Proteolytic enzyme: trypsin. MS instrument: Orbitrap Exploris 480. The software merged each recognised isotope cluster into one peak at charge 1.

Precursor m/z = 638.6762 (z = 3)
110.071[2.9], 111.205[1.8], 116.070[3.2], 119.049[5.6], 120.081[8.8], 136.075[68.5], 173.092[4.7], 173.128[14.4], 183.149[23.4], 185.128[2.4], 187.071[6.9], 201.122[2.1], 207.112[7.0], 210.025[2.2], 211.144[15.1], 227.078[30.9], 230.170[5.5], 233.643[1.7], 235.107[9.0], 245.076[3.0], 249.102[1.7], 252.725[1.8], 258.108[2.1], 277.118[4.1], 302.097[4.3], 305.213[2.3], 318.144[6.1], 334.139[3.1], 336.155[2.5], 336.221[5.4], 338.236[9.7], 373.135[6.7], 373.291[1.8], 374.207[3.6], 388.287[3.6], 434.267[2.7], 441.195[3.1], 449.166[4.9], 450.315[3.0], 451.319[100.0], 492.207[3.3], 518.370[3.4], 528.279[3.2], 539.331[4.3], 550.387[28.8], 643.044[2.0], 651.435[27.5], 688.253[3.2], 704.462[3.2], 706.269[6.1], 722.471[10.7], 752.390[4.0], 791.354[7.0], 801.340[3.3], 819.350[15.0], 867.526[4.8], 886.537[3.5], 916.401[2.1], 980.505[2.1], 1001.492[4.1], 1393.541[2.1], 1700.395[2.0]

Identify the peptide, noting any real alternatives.
AGEDFEGIPIYATVK[TMTpro], high

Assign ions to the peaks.
451.319 y1+ | 136.075 immonium Y | 550.387 y2+ | 651.435 y3+ | 183.149 int(IP-CO) | 211.144 int(IP) | 819.350 b8+ | 173.128 int(TV-CO) | 722.471 y4+ | 235.107 int(YA) | 120.081 immonium F | 207.112 int(YA-CO) | 791.354 a8+ | 187.071 int(GE) | 373.135 b4+ | 318.144 int(YAT-H2O) | 706.269 b7+ | 449.166 int(GEDF) | 867.526 y5-H2O+ | 173.092 int(AT) | 539.331 y7-H2O++ | 302.097 int(GED) | 277.118 int(FE) | 374.207 int(PIY) | 801.340 b8-H2O+ | 704.462 y4-H2O+ | 688.253 b7-H2O+ | 334.139 int(FEG) | 245.076 int(ED) | 434.267 y5-H2O++ | 336.155 int(YAT) | 305.213 cleaved tag | 916.401 b9+ | 201.122 int(TV) | 258.108 b3+

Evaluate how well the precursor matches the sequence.
theoretical_mz=638.6775; error=-2.0 ppm.

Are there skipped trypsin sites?
None present.

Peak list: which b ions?
b3, b4, b7, b8 and b9.

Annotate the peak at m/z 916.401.
m/z 916.401 is b9+: the first 9 residues (AGEDFEGIP), charge 1+.